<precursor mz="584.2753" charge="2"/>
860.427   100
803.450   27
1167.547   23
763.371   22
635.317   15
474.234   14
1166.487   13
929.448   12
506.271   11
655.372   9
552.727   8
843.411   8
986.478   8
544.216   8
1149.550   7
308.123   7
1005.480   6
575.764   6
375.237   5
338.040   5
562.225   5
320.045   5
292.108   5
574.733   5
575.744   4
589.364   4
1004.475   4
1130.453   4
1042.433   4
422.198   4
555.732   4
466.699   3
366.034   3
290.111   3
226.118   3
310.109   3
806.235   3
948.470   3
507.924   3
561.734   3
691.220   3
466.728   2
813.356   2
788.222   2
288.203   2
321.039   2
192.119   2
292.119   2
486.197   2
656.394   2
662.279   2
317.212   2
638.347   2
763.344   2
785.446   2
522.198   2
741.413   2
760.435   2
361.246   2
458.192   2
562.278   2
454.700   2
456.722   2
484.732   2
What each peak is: 288.203 [y2]; 375.237 [y3]; 506.271 [y4]; 635.317 [y5]; 763.371 [y6]; 860.427 [y7]; 474.234 [y8++]; 1004.475 [y9]; 308.123 [b3]; 662.279 [b6]; 843.411 [y7-NH3]; 422.198 [y7-NH3++]; 929.448 [y8-H2O]; 986.478 [y9-H2O]; 290.111 [b3-H2O]; 575.764 [precursor-NH3++]; 1167.547 [precursor]; 226.118 [int(PQ)]; 486.197 [int(PQEM)]
Likeliest peptide: YGSPQEMSLR 0.99
Modifications: none; Chemical formula: C49H78N14O17S; Precursor mass error: -2.5 ppm; Backbone bonds with an ion: 8 of 9; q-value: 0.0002; From protein: M61 glycyl aminopeptidase (CCNA_02622, A0A0H3CCL1); Location: 373-382; Organism: Caulobacter vibrioides; Termini: one end was not made by the enzyme; Stretches of unproven order: L9-R10

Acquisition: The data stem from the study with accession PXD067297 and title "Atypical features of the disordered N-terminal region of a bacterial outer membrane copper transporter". This one is from Caulobacter vibrioides NA1000. Experimental condition: strain: NA1000; medium: PYE. The peptides come from proteins digested with trypsin. Instrument: timsTOF Pro.